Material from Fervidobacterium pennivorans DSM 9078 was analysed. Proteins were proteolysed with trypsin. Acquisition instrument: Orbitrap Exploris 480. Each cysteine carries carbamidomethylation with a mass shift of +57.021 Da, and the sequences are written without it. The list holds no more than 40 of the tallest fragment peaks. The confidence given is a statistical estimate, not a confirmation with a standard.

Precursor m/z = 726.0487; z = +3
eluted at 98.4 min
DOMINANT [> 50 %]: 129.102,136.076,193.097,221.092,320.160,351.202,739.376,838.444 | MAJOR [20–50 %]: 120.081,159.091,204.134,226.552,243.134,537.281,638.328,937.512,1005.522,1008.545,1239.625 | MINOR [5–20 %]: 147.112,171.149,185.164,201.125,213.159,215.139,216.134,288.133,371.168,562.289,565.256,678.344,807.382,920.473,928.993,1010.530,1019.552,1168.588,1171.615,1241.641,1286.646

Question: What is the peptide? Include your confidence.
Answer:
- GYVIELSKDYAVVTTWFGK [0.99]

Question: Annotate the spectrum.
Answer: {"imm F": 120.081, "y1-H2O": 129.102, "imm Y": 136.076, "y1": 147.112, "imm W": 159.091, "internal-VI-CO": 185.164, "a2": 193.097, "internal-LS": 201.125, "y2": 204.134, "internal-VI": 213.159, "internal-IE-CO": 215.139, "internal-SK": 216.134, "b2": 221.092, "internal-IE": 243.134, "internal-TW": 288.133, "b3": 320.160, "y3": 351.202, "y4": 537.281, "b5": 562.289, "y5": 638.328, "y6": 739.376, "y7": 838.444, "y16^2": 928.993, "y8": 937.512, "b9": 1005.522, "y9": 1008.545, "b10": 1168.588, "y10": 1171.615, "b11": 1239.625, "y11": 1286.646}

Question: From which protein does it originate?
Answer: PDZ domain-containing protein (Ferpe_0387, H9UAI4), residues 89 to 107.